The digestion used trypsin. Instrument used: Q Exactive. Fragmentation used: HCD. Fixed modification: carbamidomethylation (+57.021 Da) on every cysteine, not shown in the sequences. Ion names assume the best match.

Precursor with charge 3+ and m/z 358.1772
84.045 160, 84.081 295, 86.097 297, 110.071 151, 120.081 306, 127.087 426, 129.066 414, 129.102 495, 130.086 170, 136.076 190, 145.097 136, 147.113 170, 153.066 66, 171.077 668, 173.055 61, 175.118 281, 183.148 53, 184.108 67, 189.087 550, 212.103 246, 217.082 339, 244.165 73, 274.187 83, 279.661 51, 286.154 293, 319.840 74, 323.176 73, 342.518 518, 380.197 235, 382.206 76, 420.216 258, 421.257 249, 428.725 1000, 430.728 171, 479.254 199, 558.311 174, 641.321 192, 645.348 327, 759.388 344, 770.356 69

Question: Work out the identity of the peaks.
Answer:
175.118,y1 +R
274.187,y2 +V
421.257,y3 +F
558.311,y4 +H
279.661,y4 2+
645.348,y5 +S
323.176,y5 2+
759.388,y6 +N
380.197,y6 2+
428.725,y7 2+ +P
286.154,y7 3+
217.082,b2 +TD
189.087,a2
184.108,internal-PN-CO
212.103,internal-PN
110.071,imm. H
120.081,imm. F

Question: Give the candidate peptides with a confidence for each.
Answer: {"TDPNSHFVR": "firm"}